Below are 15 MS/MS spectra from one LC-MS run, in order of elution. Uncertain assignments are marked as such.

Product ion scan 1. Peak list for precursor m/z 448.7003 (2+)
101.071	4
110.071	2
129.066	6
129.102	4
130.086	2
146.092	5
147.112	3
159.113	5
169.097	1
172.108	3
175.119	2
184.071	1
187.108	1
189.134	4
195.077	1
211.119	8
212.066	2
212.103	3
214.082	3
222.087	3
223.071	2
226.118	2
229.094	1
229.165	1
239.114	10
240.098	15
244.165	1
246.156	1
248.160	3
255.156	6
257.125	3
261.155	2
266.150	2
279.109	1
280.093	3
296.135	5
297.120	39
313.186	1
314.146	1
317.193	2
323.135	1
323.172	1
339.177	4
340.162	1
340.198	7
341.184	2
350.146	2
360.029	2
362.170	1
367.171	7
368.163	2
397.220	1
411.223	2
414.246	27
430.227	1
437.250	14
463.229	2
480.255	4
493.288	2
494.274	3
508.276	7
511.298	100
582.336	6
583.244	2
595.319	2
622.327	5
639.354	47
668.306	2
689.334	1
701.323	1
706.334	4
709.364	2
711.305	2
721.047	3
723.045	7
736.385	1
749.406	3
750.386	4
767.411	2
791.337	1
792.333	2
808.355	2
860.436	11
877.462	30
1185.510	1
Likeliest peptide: NNC(cam)PYTK
Posterior probability: 90%
Calculated monoisotopic mass: 895.3858 Da; Mass error: +0.3 ppm
Annotated peaks: 508.276 y4, 129.102 y1-18, 248.160 y2, 147.112 y1, 212.066 b2-17, 411.223 y3, 130.086 y1-17, 668.306 y5, 229.094 b2

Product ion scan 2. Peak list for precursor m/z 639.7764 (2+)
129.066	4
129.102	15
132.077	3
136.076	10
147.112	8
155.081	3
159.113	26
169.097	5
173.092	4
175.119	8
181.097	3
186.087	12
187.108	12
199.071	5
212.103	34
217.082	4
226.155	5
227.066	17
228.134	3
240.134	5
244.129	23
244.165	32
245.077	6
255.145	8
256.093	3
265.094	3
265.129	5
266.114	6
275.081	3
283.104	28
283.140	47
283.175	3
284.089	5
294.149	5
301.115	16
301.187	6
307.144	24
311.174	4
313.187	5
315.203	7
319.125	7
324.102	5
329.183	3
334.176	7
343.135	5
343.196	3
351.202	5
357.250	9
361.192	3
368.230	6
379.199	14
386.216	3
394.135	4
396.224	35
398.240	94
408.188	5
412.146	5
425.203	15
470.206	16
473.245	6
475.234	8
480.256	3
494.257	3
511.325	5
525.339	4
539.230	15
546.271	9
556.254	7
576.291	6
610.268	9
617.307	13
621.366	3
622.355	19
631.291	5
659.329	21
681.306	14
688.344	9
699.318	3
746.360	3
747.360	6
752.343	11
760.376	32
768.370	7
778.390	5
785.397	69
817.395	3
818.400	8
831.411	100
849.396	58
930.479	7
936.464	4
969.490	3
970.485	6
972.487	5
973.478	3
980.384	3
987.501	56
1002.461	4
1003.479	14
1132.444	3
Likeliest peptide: EDGQPAAANMM(ox)K
Posterior probability: 85%
Also possible: other, probability 15%
Calculated monoisotopic mass: 1277.5380 Da; Mass error: +0.2 ppm
Annotated peaks: 785.397 y8-64, 849.396 y8, 227.066 b2-18, 539.230 y4, 425.203 y8^2, 129.102 y1-18, 681.306 y6, 617.307 y6-64, 752.343 y7, 688.344 y7-64, 546.271 y5-64, 610.268 y5, 147.112 y1, 475.234 y4-64, 245.077 b2, 294.149 y2, 284.089 b3-18, 412.146 b4-18, 217.082 a2, 1132.444 b11, 361.192 y3-64

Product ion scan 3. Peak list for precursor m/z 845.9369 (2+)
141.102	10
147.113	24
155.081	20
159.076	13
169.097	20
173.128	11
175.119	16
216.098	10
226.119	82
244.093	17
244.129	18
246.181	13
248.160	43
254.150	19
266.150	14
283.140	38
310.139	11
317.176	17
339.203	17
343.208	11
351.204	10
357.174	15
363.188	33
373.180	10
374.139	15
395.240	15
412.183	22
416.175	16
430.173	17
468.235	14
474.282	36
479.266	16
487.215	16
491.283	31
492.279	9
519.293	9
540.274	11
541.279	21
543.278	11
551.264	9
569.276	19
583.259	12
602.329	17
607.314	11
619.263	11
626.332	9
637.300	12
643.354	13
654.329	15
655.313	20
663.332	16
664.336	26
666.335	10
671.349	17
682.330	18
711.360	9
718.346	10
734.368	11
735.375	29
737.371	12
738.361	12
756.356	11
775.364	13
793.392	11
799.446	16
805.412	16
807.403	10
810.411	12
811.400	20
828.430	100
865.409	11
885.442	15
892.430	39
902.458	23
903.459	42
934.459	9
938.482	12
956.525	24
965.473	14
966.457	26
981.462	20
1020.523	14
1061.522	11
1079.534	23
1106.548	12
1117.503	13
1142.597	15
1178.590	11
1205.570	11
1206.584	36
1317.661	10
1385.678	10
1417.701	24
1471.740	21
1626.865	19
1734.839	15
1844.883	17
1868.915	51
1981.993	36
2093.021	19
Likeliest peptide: KLNEWKPEM(ox)C(cam)LVK
Posterior probability: 90%
Calculated monoisotopic mass: 1689.8582 Da; Mass error: +0.6 ppm
Annotated peaks: 828.430 y7-64, 892.430 y7, 1206.584 y9, 147.113 y1, 956.525 y8-64, 339.203 b3-17, 602.329 y5-64, 671.349 b5, 799.446 b6, 1142.597 y9-64, 654.329 b5-17, 1020.523 y8, 643.354 a5, 246.181 y2, 666.335 y5, 519.293 y4

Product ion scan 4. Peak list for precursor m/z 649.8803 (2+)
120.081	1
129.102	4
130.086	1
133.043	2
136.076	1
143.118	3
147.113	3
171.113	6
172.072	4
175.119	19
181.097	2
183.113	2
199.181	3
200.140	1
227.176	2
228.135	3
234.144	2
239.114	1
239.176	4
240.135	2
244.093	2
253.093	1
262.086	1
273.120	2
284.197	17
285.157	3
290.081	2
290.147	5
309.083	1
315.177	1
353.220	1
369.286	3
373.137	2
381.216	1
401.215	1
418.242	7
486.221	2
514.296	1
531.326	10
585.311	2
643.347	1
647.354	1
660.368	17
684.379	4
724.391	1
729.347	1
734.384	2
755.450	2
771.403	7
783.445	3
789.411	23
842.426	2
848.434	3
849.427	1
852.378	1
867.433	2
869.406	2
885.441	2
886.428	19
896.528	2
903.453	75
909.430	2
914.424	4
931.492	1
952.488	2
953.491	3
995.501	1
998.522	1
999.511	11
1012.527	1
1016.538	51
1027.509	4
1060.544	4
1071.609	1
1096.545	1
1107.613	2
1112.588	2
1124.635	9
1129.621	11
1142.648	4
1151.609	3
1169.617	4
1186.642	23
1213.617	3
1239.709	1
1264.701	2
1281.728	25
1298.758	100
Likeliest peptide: RAGSGVGVVLLDR
Posterior probability: 90%
Calculated monoisotopic mass: 1297.7466 Da; Mass error: -0.5 ppm
Annotated peaks: 1298.758 parent, 175.119 y1, 1124.635 b12, 290.147 y2, 1142.648 y12, 684.379 b8, 783.445 b9, 585.311 b7, 896.528 b10, 1107.613 b12-17, 273.120 y2-17, 755.450 a9, 1071.609 y11
Apparently also in the isolation window: LGLLNEEIKDR (2+, m/z 650.37): 171.113 b2, 284.197 b3, 418.242 y3, 531.326 y4, 660.368 y5, 789.411 y6, 903.453 y7, 1016.538 y8, 1129.621 y9, 1186.642 y10

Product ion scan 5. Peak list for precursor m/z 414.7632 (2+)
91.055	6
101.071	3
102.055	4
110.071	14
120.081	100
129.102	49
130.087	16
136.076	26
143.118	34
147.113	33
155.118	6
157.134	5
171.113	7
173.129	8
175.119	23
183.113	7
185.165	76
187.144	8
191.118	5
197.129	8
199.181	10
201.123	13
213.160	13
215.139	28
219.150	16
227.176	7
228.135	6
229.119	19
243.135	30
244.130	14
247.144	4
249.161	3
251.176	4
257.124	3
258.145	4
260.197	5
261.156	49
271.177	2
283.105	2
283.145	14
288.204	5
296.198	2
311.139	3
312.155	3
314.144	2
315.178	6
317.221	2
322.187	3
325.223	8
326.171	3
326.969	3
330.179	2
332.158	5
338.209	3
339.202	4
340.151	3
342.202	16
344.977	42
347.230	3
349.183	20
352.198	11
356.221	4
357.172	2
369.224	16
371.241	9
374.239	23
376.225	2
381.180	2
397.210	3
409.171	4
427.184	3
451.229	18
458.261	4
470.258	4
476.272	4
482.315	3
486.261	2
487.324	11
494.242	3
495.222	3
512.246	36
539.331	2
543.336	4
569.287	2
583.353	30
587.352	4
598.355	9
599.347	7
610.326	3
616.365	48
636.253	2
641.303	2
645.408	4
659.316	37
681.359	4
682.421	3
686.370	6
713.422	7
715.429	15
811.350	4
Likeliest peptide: LVELLNK
Posterior probability: 98%
Calculated monoisotopic mass: 827.5117 Da; Mass error: +0.2 ppm
Annotated peaks: 185.165 a2, 261.156 y2, 129.102 y1-18, 616.365 y5, 147.113 y1, 374.239 y3, 130.087 y1-17, 342.202 b3, 715.429 y6, 244.130 y2-17, 213.160 b2, 487.324 y4, 598.355 y5-18, 599.347 y5-17, 102.055 imm E, 470.258 internal ELLN, 356.221 internal ELL, 682.421 b6, 338.209 internal ELL-18

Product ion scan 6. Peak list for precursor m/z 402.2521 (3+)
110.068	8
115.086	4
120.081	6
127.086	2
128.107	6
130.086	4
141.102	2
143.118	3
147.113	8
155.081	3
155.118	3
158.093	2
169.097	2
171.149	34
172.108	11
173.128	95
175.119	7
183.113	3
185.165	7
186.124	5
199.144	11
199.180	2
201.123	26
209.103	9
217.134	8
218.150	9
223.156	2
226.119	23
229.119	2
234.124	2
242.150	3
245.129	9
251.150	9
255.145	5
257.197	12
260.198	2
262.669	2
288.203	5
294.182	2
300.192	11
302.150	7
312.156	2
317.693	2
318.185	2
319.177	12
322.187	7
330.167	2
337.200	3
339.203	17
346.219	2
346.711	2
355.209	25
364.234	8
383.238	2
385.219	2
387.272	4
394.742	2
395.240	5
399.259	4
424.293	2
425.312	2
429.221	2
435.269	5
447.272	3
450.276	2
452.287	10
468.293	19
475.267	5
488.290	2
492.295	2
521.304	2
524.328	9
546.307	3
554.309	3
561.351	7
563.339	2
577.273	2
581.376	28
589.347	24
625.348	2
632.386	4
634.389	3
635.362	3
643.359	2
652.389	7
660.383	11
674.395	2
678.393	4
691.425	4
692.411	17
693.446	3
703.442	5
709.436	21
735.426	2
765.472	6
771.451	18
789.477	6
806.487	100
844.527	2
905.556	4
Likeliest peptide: TVVVPQILHAK
Posterior probability: 99%
Calculated monoisotopic mass: 1203.7339 Da; Mass error: +0.4 ppm
Annotated peaks: 806.487 y7, 173.128 a2, 171.149 internal VV-28, 581.376 y5, 201.123 b2, 355.209 y3, 589.347 internal PQILH, 226.119 internal PQ, 709.436 y6, 468.293 y4, 692.411 y6-17, 339.203 internal PQI, 199.144 internal VV, 660.383 internal PQILHA, 300.192 b3, 452.287 internal PQIL, 209.103 internal HA, 218.150 y2, 251.150 internal LH, 364.234 internal ILH, 147.113 y1, 322.187 internal LHA, 435.269 internal ILHA, 399.259 b4, 130.086 y1-17, 905.556 y8, 337.200 y3-18, 242.150 internal QI, 183.113 b2-18, 346.711 y6-17^2, 492.295 internal QILH, 521.304 b10-17^2, 223.156 internal LH-28

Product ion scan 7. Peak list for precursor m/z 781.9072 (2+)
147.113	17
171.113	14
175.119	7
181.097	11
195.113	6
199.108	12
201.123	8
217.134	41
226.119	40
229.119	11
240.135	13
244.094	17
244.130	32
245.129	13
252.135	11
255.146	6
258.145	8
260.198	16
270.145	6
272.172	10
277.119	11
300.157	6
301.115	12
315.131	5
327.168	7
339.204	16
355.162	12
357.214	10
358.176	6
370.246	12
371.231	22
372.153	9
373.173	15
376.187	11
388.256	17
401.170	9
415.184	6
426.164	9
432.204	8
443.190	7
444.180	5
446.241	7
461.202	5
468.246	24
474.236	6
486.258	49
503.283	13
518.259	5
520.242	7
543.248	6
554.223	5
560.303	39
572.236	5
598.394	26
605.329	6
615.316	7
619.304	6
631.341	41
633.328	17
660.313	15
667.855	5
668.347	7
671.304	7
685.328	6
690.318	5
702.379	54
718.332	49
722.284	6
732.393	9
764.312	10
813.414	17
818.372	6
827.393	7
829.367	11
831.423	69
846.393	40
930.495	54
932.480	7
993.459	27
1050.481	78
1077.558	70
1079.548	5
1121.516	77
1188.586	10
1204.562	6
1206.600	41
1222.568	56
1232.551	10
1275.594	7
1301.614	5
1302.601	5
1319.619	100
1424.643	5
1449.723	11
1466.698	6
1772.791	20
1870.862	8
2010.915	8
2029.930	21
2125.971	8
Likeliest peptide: IDKEFVEAAGDQLK
Posterior probability: 99%
Calculated monoisotopic mass: 1561.7988 Da; Mass error: +0.7 ppm
Annotated peaks: 1077.558 y10, 831.423 y8, 702.379 y7, 930.495 y9, 486.258 b4, 1206.600 y11, 631.341 y6, 560.303 y5, 468.246 b4-18, 371.231 y3-17, 633.328 b5, 813.414 y8-18, 388.256 y3, 244.094 internal AGD, 147.113 y1, 339.204 b3-18, 260.198 y2, 373.173 internal DKE, 503.283 y4, 355.162 internal DKE-18, 370.246 y3-18, 301.115 internal GDQ, 1449.723 y13, 229.119 b2, 376.187 internal EFV, 1188.586 y11-18, 357.214 b3, 372.153 internal AGDQ, 732.393 b6, 201.123 a2, 615.316 b5-18, 520.242 internal DKEF, 932.480 b8, 605.329 a5, 300.157 internal VEA, 358.176 internal EFV-18, 667.855 y12^2, 315.131 internal AAGD

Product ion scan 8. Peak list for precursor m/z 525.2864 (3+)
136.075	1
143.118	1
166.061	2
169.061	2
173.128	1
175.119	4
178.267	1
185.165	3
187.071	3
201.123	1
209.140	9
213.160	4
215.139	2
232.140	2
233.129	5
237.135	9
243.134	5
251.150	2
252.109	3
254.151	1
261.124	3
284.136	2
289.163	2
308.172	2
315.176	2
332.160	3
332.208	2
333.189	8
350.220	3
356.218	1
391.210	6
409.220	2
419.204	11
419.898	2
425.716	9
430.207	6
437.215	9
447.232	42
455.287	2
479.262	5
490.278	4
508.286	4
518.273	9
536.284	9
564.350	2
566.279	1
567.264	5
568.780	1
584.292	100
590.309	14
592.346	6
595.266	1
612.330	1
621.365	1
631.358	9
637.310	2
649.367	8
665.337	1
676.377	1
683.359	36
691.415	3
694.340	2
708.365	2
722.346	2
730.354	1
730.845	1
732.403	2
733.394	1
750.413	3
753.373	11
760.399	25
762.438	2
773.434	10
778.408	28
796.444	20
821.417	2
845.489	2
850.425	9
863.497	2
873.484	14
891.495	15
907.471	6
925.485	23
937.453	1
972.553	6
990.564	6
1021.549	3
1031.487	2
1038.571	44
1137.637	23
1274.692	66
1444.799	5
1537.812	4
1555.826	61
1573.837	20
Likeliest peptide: EGIHVLEIVHNTGR
Posterior probability: 99%
Calculated monoisotopic mass: 1572.8372 Da; Mass error: +0.1 ppm
Annotated peaks: 584.292 y5, 1274.692 y11, 1038.571 y9, 447.232 y4, 683.359 y6, 778.408 b7, 760.399 b7-18, 925.485 y8, 1137.637 y10, 796.444 y7, 1573.837 parent, 891.495 b8, 873.484 b8-18, 419.204 b4-18, 437.215 b4, 237.135 internal HV, 631.358 b6-18, 518.273 b5-18, 536.284 b5, 209.140 internal HV-28, 333.189 y3, 649.367 b6, 430.207 y4-17, 972.553 b9-18, 990.564 b9, 907.471 y8-18, 479.262 internal HVLE, 1444.799 y13, 243.134 internal LE, 567.264 y5-17, 175.119 y1, 213.160 internal VL, 508.286 a5, 187.071 b2, 185.165 internal VL-28, 750.413 a7, 1021.549 y9-17, 350.220 internal IHV, 252.109 internal HN, 409.220 a4, 215.139 internal LE-28, 315.176 y3-18, 284.136 y5-17^2, 308.172 internal GIH, 232.140 y2, 251.150 internal IH, 169.061 b2-18, 863.497 a8, 455.287 internal VLEI, 356.218 internal LEI, 612.330 b11-18^2, 566.279 y5-18
Apparently also in the isolation window: LSPYAVMGGR (2+, m/z 525.77): 201.123 b2, 289.163 y3, 590.309 y6, 753.373 y7, 850.425 y8, 937.453 y9

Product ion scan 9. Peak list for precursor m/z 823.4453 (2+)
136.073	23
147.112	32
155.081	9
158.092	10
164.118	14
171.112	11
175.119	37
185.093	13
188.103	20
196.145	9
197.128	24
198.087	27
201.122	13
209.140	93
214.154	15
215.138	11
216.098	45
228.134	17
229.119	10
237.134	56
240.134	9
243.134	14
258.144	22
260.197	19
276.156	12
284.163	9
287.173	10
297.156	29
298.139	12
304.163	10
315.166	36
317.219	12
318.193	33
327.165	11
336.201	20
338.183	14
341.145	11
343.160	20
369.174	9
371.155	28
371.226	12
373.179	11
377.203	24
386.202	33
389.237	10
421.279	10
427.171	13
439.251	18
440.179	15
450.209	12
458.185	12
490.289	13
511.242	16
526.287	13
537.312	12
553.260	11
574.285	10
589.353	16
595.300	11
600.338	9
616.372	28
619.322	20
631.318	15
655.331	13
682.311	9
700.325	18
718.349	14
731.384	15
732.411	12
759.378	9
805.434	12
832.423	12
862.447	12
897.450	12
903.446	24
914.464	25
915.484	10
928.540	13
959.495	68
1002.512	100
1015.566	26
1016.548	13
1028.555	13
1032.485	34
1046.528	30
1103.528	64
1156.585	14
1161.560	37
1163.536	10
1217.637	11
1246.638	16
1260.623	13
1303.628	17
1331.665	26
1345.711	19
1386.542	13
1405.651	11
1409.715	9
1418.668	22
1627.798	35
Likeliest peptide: KMGNTVSPVIELTEK
Posterior probability: 90%
Calculated monoisotopic mass: 1644.8757 Da; Mass error: +0.2 ppm
Annotated peaks: 147.112 y1, 1015.566 y9, 914.464 b9, 377.203 y3, 258.144 y2-18, 619.322 y5, 631.318 b6, 718.349 b7, 1156.585 b11, 928.540 y8, 490.289 y4, 732.411 y6, 276.156 y2, 897.450 b9-17
Apparently also in the isolation window: NTVAVDSPGTDSIEIK (2+, m/z 823.42): 216.098 b2, 260.197 y2, 315.166 b3, 386.202 b4, 389.237 y3, 589.353 y5, 862.447 y8, 959.495 y9, 1046.528 y10, 1161.560 y11, 1260.623 y12, 1331.665 y13

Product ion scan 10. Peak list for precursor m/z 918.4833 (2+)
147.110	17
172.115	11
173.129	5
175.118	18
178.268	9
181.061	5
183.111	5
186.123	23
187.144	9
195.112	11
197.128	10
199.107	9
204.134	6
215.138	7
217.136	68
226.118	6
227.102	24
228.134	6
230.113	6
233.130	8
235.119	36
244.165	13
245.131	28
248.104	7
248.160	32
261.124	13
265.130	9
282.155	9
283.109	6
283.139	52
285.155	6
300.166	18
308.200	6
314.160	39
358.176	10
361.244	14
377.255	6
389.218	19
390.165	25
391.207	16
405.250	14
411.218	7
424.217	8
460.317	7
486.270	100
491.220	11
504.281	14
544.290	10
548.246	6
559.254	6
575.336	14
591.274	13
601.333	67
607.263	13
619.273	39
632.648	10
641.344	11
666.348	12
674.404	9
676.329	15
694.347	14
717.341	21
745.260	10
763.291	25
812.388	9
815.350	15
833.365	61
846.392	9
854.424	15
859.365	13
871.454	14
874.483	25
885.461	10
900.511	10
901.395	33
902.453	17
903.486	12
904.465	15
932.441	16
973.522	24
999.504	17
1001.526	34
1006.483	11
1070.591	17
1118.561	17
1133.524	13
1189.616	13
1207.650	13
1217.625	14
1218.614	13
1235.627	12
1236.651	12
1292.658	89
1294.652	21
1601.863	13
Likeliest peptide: MINGKPEYTGAVDVLTK
Posterior probability: 99%
Calculated monoisotopic mass: 1834.9499 Da; Mass error: +1.2 ppm
Annotated peaks: 1292.658 y12, 217.136 a2, 248.160 y2, 245.131 b2, 575.336 y5, 361.244 y3, 641.344 b6, 544.290 b5, 674.404 y6, 460.317 y4

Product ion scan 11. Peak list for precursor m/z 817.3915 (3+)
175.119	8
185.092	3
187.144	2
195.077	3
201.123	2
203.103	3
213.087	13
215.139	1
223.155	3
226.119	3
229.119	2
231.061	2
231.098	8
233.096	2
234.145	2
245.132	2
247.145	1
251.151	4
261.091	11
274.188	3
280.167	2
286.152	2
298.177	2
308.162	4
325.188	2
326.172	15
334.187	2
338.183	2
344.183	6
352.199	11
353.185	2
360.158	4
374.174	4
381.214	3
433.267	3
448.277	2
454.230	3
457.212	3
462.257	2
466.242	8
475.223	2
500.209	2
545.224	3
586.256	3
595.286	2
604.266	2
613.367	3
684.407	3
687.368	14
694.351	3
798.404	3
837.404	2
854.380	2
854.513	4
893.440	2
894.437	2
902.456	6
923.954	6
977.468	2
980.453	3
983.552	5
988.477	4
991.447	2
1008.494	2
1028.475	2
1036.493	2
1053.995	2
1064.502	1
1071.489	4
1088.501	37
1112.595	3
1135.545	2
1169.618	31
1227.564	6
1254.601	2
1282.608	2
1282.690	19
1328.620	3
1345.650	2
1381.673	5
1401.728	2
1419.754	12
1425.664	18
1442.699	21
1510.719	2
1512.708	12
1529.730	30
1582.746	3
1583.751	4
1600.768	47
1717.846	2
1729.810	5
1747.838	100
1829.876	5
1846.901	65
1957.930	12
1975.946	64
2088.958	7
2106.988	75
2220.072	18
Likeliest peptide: ETIMEVFASPTRPHC(cam)VEYQR
Posterior probability: 99%
Calculated monoisotopic mass: 2449.1519 Da; Mass error: +0.3 ppm
Annotated peaks: 1747.838 y14, 2106.988 y17, 1846.901 y15, 1975.946 y16, 1600.768 y13, 1088.501 y8, 1529.730 y12, 1442.699 y11, 2220.072 y18, 1425.664 y11-17, 326.172 b3-18, 213.087 b2-18, 1957.930 y16-18, 1512.708 y12-17, 261.091 internal ME, 466.242 y3, 175.119 y1, 231.098 b2, 923.954 y15^2, 344.183 b3, 1227.564 y9-17, 1729.810 y14-18, 1829.876 y15-17, 988.477 y16^2, 1583.751 y13-17, 374.174 internal IME, 360.158 internal MEV, 1582.746 y13-18, 185.092 internal SP, 457.212 b4-18, 586.256 b5-18, 1328.620 y10-17, 694.351 y5, 203.103 a2, 245.132 internal IM, 604.266 b5, 595.286 y4, 854.380 y6, 475.223 b4, 229.119 internal EV, 1053.995 y17^2, 991.447 y7, 201.123 internal EV-28, 233.096 internal ME-28, 286.152 y2-17, 1345.650 y10, 247.145 internal VF
Apparently also in the isolation window: TIHLGEEGIAPLEVR (2+, m/z 817.45): 215.139 b2, 274.188 y2, 352.199 b3, 613.367 y5, 684.407 y6, 854.513 y8, 983.552 y9, 1112.595 y10, 1169.618 y11, 1419.754 y13

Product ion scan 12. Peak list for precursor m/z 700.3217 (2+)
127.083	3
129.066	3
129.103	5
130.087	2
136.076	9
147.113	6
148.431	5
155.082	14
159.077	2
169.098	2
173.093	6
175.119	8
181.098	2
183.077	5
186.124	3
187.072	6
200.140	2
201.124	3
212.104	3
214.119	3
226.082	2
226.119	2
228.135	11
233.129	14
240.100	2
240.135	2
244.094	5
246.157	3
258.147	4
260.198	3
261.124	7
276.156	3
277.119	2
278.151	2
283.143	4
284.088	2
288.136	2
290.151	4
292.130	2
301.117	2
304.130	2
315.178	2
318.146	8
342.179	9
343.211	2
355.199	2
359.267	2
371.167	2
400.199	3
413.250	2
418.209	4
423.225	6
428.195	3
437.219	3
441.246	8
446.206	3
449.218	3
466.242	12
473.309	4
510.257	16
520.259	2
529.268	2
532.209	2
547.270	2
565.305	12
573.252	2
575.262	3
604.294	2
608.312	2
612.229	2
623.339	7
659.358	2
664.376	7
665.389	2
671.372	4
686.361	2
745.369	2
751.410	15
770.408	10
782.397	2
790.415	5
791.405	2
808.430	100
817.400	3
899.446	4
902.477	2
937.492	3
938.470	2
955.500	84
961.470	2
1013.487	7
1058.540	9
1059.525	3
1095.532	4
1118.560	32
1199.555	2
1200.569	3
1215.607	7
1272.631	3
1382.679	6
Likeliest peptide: EAGENEFLSFEK
Posterior probability: 90%
Calculated monoisotopic mass: 1398.6303 Da; Mass error: -1.1 ppm
Annotated peaks: 510.257 y4, 770.408 y6, 623.339 y5, 1013.487 y8, 173.093 a2, 147.113 y1, 423.225 y3, 129.103 y1-18, 183.077 b2-18, 258.147 y2-18, 899.446 y7, 276.156 y2, 612.229 b6-18, 130.087 y1-17, 1199.555 y10, 240.100 b3-18
Apparently also in the isolation window: GAGPYFGSVVGYAR (2+, m/z 700.85): 129.066 b2, 175.119 y1, 246.157 y2, 446.206 b5, 466.242 y4, 565.305 y5, 664.376 y6, 751.410 y7, 808.430 y8, 955.500 y9, 1118.560 y10, 1215.607 y11, 1272.631 y12

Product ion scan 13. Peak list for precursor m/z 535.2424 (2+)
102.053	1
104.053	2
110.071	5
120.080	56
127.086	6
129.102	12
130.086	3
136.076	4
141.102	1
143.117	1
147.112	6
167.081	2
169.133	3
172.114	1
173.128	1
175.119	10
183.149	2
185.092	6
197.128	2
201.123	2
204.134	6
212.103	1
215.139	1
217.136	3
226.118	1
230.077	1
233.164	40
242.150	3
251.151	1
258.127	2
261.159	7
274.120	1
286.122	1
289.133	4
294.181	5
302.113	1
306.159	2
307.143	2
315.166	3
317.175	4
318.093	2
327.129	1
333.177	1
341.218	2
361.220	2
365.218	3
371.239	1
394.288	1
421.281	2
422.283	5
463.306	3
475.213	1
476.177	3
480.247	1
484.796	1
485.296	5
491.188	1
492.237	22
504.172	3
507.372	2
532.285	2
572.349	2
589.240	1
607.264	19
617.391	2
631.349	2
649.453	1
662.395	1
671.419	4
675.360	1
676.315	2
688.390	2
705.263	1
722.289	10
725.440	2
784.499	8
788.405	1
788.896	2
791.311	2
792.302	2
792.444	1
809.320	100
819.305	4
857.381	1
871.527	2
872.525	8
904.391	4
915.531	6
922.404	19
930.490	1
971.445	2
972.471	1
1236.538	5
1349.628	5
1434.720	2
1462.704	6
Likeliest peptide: FLSDDWMR
Posterior probability: 99%
Calculated monoisotopic mass: 1068.4699 Da; Mass error: +0.4 ppm
Annotated peaks: 809.320 y6, 120.080 imm F, 233.164 a2, 492.237 y3, 607.264 y4, 922.404 y7, 722.289 y5, 175.119 y1, 261.159 b2, 904.391 y7-18, 289.133 y2-17, 504.172 internal SDDW, 318.093 internal SDD, 792.302 y6-17, 104.053 imm M, 306.159 y2, 201.123 internal LS, 791.311 y6-18, 173.128 internal LS-28, 475.213 y3-17, 274.120 internal DW-28, 302.113 internal DW, 705.263 y5-17

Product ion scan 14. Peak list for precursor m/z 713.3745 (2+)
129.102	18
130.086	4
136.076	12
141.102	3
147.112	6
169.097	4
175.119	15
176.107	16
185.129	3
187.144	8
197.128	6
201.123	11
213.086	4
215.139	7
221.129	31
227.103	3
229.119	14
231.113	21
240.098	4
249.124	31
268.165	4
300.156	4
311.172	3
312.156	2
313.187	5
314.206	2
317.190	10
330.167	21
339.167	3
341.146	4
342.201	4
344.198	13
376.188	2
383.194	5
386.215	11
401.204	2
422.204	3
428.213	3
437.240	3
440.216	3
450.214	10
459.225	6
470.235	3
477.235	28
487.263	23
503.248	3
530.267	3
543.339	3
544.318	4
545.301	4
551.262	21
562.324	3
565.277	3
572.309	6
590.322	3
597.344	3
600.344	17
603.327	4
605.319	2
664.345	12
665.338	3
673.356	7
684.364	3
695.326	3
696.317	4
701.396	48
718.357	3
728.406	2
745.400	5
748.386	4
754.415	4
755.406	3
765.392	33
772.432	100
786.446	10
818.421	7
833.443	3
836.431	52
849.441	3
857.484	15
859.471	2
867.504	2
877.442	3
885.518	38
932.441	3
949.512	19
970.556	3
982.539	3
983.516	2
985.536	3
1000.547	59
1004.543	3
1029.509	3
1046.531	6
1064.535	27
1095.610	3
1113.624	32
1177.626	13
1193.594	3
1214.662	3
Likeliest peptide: FTLDIATLTGAM(ox)R
Posterior probability: 99%
Calculated monoisotopic mass: 1424.7334 Da; Mass error: +0.8 ppm
Annotated peaks: 772.432 y8-64, 1000.547 y10-64, 836.431 y8, 701.396 y7-64, 885.518 y9-64, 765.392 y7, 1113.624 y11-64, 221.129 a2, 249.124 b2, 477.235 b4, 1064.535 y10, 487.263 y5-64, 330.167 internal TLD, 231.113 b2-18, 551.262 y5, 949.512 y9, 600.344 y6-64, 175.119 y1, 857.484 b8-18, 344.198 b3-18, 1177.626 y11, 664.345 y6, 386.215 y4-64, 450.214 y4, 818.421 y8-18, 459.225 b4-18, 1046.531 y10-18, 572.309 b5-18, 342.201 internal LDI, 300.156 internal DIA, 562.324 a5, 590.322 b5, 312.156 internal TLD-18, 401.204 internal DIAT

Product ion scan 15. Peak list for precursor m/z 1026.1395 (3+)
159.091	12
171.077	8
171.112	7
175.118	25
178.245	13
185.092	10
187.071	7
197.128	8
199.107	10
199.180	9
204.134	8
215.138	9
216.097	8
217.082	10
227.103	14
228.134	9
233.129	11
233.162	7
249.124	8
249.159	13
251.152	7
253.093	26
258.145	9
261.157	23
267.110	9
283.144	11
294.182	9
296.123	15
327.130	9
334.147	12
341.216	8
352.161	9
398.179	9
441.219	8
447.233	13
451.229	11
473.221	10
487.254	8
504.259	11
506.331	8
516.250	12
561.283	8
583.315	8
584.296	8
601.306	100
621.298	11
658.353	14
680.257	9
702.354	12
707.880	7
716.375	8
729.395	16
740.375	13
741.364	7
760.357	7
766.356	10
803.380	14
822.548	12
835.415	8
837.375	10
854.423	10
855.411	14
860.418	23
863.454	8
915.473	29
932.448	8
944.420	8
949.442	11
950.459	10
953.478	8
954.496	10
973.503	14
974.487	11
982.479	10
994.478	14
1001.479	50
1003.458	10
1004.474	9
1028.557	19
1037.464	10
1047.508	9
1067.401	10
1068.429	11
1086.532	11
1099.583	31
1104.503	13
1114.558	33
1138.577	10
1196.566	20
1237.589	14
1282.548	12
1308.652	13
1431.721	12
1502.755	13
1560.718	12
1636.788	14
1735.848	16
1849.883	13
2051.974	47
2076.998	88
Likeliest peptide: GVFHGLENFIM(ox)EANYM(ox)SMIGTTPGWGGK
Posterior probability: 35%
Also possible: GVFHGLENFIMEANYM(ox)SM(ox)IGTTPGWGGK, probability 35%; GVFHGLENFIM(ox)EANYMSM(ox)IGTTPGWGGK, probability 20%
Localization is not certain.
Annotated peaks (top candidate): 601.306 y6, 1001.479 b9, 1114.558 b10, 860.418 y9, 261.157 y3, 973.503 y10, 740.375 b7, 447.233 y4, 159.091 imm W, 702.354 y7, 504.259 y5, 1086.532 y11-18, 837.375 b8-17, 854.423 b8, 398.179 internal PGWG, 441.219 b4, 487.254 y10^2, 204.134 y2

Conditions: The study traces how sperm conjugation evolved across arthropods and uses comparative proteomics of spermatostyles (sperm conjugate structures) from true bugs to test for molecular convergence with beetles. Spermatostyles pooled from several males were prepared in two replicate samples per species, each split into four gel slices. Conditions of this sample: organism: Cuerna striata; material: spermatostyles (pooled from several males); extract: SDS-PAGE gel slice, in-gel tryptic digest; fraction: gel slice 3. Protein cleavage by trypsin. Instrument = Orbitrap Fusion Lumos.